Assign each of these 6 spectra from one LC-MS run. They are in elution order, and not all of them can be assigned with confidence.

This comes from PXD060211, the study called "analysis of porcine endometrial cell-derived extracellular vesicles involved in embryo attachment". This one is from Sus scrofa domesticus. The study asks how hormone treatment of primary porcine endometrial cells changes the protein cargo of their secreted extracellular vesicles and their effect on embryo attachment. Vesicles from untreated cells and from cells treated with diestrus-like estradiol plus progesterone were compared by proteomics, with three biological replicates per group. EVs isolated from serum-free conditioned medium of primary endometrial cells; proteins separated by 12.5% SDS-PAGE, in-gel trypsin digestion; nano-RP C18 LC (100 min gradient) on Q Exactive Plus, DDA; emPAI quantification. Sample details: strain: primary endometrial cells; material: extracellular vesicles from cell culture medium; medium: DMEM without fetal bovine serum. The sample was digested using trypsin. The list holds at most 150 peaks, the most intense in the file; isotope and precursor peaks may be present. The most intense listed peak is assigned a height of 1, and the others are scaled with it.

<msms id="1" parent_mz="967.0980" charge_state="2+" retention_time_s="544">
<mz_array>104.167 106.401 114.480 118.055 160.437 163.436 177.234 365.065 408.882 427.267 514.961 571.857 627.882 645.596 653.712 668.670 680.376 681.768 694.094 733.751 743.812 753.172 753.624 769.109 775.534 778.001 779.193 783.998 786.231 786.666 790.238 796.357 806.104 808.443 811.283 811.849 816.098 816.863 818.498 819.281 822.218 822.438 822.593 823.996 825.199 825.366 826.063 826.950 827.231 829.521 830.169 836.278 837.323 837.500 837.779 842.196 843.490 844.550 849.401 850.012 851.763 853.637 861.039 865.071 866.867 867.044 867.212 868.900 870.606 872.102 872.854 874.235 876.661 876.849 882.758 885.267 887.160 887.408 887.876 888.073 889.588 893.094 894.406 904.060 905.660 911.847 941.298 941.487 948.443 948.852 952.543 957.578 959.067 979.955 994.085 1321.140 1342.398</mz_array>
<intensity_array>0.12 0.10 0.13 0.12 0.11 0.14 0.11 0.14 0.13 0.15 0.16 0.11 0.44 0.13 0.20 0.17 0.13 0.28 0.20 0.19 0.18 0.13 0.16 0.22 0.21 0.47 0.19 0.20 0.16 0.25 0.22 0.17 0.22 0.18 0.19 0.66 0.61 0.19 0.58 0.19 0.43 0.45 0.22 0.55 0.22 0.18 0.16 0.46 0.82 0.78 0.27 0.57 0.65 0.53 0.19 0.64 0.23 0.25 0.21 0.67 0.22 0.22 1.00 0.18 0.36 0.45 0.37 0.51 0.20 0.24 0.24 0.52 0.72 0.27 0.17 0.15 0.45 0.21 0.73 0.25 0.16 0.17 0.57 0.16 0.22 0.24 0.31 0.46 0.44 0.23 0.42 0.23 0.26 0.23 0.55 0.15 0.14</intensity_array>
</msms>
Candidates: none found

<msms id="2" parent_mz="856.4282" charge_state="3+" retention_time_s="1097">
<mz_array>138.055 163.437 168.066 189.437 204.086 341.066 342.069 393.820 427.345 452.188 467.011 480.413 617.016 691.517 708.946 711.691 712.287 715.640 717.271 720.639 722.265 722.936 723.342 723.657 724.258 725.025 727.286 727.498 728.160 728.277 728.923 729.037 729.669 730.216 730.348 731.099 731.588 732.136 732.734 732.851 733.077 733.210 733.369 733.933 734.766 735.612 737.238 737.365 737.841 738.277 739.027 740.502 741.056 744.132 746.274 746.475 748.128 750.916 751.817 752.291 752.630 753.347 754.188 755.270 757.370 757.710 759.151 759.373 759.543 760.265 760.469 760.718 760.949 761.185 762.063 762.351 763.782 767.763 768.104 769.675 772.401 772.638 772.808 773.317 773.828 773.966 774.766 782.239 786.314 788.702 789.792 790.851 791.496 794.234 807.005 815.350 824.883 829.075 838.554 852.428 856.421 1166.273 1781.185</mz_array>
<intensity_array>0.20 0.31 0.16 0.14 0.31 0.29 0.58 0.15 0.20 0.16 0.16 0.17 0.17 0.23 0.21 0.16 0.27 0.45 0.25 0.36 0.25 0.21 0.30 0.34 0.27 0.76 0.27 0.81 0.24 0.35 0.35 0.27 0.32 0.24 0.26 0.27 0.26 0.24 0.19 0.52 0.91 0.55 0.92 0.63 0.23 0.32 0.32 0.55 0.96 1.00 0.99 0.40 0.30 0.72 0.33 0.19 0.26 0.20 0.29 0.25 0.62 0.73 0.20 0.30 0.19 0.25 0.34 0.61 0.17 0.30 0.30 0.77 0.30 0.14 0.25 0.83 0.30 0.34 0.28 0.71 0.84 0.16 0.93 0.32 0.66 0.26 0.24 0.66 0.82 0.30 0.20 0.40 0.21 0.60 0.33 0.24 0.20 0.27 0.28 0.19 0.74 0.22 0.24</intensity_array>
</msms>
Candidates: no confident match

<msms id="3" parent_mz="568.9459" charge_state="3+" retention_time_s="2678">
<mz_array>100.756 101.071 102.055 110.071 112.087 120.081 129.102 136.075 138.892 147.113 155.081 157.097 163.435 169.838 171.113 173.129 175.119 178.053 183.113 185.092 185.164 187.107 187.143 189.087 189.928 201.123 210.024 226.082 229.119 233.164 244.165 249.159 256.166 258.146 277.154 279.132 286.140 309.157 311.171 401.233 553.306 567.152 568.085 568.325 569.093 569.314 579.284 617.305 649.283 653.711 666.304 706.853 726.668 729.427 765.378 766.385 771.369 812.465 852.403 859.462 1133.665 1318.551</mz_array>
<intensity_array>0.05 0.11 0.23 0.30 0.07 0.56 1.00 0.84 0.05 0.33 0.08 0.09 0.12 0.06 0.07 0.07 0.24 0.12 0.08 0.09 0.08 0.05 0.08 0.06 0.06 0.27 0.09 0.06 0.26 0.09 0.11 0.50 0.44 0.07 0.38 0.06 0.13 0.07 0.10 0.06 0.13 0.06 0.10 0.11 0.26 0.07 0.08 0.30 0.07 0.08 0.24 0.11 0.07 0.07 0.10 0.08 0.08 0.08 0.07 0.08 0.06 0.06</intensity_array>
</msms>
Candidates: none found

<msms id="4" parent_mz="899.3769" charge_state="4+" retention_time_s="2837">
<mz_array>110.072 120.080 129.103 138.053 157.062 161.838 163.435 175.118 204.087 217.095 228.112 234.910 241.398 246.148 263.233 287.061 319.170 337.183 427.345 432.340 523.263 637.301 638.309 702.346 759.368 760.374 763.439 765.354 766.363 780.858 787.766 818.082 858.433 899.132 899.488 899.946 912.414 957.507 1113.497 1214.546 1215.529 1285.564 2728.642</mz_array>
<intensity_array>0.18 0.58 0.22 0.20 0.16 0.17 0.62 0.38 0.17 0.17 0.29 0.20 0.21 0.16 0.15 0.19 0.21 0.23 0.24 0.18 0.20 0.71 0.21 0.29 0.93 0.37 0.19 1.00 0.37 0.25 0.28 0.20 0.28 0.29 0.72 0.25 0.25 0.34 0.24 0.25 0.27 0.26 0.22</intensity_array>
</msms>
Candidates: no reliable match

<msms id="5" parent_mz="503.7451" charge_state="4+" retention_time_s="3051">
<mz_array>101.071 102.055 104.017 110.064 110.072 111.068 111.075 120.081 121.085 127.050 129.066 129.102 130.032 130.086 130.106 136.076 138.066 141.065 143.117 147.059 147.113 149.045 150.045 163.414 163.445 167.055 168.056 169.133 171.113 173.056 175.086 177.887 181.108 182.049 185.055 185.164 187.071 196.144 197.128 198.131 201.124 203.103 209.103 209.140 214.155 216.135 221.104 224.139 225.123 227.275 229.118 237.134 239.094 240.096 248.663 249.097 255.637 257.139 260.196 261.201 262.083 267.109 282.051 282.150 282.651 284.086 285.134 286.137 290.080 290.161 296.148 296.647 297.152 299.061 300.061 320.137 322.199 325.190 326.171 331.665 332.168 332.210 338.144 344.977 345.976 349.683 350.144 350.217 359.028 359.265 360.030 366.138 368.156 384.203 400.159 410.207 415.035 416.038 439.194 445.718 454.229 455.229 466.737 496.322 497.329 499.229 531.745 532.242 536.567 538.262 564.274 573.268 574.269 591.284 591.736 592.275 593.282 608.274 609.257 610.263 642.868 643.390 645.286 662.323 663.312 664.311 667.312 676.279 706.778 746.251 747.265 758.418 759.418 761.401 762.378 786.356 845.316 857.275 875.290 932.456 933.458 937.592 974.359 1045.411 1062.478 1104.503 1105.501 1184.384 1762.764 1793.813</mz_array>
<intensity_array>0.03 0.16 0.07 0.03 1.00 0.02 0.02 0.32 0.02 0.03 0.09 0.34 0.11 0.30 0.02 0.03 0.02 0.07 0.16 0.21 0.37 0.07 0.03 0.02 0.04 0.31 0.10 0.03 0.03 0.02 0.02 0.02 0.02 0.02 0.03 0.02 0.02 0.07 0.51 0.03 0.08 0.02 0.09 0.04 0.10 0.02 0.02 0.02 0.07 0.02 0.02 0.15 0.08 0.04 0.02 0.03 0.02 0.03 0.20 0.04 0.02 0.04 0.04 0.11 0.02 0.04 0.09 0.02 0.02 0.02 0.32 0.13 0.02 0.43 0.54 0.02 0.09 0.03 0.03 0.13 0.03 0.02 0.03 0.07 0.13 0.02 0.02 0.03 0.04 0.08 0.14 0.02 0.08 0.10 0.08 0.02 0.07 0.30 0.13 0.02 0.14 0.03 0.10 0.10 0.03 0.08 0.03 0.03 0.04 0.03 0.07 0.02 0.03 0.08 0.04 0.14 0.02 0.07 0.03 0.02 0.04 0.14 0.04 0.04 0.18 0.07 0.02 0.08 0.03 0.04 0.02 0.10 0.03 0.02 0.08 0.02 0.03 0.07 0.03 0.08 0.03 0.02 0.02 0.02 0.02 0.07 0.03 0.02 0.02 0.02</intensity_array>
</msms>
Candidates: {"QLTEHAVEGDC[+71.0371]DFHVLK": 0.90}
Peak assignments: 101.071 (a1) | 102.055 (immonium E) | 110.072 (immonium H) | 111.075 (immonium H+i) | 120.081 (immonium F) | 121.085 (immonium F+i) | 129.102 (y1-H2O) | 130.086 (y1-NH3) | 130.106 (y1-H2O+i) | 143.117 (int AV-CO) | 147.113 (y1) | 171.113 (int AV) | 173.056 (int GD) | 181.108 (int HA-CO) | 187.071 (int EG) | 201.124 (int VE-CO) | 209.103 (int HA) | 209.140 (int HV-CO) | 214.155 (a2) | 224.139 (b2-H2O) | 225.123 (b2-NH3) | 229.118 (int VE) | 237.134 (int HV) | 248.663 (y4²⁺) | 249.097 (int EH-H2O) | 257.139 (int FH-CO) | 260.196 (y2) | 261.201 (y2+i) | 262.083 (int DC[+71.0371]-CO) | 267.109 (int EH) | 285.134 (int FH) | 286.137 (int VEG) | 290.080 (int DC[+71.0371]) | 296.148 (b5-H2O²⁺) | 296.647 (b5-H2O²⁺+i) | 320.137 (int EHA-H2O) | 322.199 (y5²⁺) | 325.190 (b3-H2O) | 326.171 (b3-NH3) | 331.665 (b6-H2O²⁺) | 332.168 (b6-H2O²⁺+i) | 338.144 (int EHA) | 350.144 (int TEH-H2O) | 350.217 (int HVL) | 359.265 (y3) | 368.156 (int TEH) | 384.203 (int FHV) | 400.159 (int DFH) | 439.194 (int TEHA) | 445.718 (b8-H2O²⁺) | 454.229 (b4-H2O) | 455.229 (b4-H2O+i) | 466.737 (y7²⁺) | 496.322 (y4) | 497.329 (y4+i) | 499.229 (int DFHV) | 531.745 (b10-H2O²⁺) | 532.242 (b10-NH3²⁺) | 591.284 (b5-H2O) | 592.275 (b5-NH3) | 593.282 (b5-NH3+i) | 608.274 (y10-H2O²⁺) | 643.390 (y5) | 662.323 (b6-H2O) | 663.312 (b6-NH3) | 664.311 (b6-NH3+i) | 676.279 (b12-H2O²⁺) | 758.418 (y6) | 759.418 (y6+i) | 761.401 (b7-H2O) | 762.378 (b7-NH3) | 932.456 (y7) | 933.458 (y7+i) | 1062.478 (b10-H2O) | 1104.503 (y9) | 1105.501 (y9+i)

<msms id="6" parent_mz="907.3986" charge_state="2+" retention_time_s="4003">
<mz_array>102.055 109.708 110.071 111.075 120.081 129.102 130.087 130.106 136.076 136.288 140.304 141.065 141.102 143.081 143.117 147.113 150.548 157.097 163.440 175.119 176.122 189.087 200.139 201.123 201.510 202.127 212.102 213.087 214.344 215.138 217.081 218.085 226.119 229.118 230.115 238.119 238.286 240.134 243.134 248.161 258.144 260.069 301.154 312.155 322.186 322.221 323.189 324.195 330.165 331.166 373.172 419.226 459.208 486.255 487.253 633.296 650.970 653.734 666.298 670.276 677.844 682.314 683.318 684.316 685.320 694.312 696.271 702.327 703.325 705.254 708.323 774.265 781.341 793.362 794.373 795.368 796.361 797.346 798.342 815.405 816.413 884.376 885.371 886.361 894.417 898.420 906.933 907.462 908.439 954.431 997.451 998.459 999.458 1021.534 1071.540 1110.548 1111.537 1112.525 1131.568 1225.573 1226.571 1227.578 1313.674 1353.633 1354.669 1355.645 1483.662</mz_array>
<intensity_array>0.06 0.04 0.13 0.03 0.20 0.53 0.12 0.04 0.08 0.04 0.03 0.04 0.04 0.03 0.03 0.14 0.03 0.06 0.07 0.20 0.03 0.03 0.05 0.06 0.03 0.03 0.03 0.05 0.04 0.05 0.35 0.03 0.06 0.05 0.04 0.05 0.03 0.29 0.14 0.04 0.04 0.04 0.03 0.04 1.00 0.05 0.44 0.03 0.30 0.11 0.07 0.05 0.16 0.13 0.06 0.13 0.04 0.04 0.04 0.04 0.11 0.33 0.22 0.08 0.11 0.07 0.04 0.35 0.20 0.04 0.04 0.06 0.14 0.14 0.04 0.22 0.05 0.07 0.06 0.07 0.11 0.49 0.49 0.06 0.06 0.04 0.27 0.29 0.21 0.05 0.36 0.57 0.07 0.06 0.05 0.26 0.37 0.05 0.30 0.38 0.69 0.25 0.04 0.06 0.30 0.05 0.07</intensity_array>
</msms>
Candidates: none found
A peptide near this m/z would explain some peaks: TDLEKDIISDTSGDFR, 2+, precursor 906.44. Ions: 175.119 (y1) | 217.081 (b2) | 322.186 (y2) | 330.165 (b3) | 459.208 (b4) | 682.314 (y6) | 702.327 (b6) | 797.346 (y7) | 884.376 (y8) | 1110.548 (y10) | 1225.573 (y11)